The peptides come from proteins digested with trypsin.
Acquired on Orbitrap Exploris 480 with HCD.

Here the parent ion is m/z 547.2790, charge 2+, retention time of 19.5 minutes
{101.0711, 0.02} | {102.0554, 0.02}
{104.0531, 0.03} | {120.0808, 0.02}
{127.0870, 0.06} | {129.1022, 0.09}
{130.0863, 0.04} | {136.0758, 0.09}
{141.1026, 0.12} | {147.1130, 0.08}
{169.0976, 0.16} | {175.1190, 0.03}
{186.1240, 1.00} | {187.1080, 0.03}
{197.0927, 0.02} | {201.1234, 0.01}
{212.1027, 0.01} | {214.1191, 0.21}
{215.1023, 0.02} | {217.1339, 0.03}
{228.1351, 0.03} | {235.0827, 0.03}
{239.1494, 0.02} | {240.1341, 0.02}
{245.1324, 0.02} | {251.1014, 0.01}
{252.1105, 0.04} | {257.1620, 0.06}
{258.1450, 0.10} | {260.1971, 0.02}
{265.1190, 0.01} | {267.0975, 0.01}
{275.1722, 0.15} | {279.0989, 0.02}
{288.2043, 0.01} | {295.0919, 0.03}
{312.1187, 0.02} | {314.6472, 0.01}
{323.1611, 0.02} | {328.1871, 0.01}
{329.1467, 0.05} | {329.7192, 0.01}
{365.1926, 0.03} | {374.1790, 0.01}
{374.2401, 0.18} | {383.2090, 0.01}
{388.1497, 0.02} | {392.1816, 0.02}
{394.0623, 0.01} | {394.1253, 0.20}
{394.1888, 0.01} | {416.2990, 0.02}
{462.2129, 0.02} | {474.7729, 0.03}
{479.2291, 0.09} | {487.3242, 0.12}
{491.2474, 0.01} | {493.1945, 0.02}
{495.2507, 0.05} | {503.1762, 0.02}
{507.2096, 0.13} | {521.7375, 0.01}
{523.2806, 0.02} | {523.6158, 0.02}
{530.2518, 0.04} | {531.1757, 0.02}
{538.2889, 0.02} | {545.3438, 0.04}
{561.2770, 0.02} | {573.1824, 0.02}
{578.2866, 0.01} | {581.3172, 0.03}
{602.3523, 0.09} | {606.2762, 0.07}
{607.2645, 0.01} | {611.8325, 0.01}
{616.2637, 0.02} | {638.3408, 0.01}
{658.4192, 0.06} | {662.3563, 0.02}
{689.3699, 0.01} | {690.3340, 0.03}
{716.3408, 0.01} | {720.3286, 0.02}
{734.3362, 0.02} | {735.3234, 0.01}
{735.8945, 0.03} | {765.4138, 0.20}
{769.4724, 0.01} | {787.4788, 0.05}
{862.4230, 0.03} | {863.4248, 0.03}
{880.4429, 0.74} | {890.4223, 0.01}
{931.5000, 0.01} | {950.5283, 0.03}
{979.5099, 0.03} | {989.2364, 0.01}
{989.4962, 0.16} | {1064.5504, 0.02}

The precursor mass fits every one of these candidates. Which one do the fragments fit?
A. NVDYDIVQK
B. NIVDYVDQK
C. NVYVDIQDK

A = NVDYDIVQK. b and y ion matches: 11 for A, 5 for B and 4 for C.

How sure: 99%
Assigned peaks: 101.07 [imm. Q] | 129.10 [y1-H2O] | 130.09 [y1-NH3] | 136.08 [imm. Y] | 147.11 [y1] | 186.12 [a2] | 187.11 [internal VD-CO] | 197.09 [b2-NH3] | 214.12 [b2] | 215.10 [internal VD] | 228.14 [internal VQ] | 251.10 [internal DY-CO] | 257.16 [y2-H2O] | 258.15 [y2-NH3] | 275.17 [y2] | 279.10 [internal DY] | 312.12 [b3-NH3] | 328.19 [internal DIV] | 329.15 [b3] | 374.24 [y3] | 383.21 [y6++] | 392.18 [internal YDI] | 394.13 [internal DYD] | 487.32 [y4] | 491.25 [internal YDIV] | 493.19 [internal VDYD] | 507.21 [internal DYDI] | 602.35 [y5] | 765.41 [y6] | 880.44 [y7] | 979.51 [y8]
Likely also present: NHLNPNYELEKLR/3 at m/z 547.29, with 175.12 [y1] | 252.11 [b2] | 288.20 [y2] | 365.19 [b3] | 416.30 [y3] | 545.34 [y4] | 690.33 [b6] | 950.53 [y7]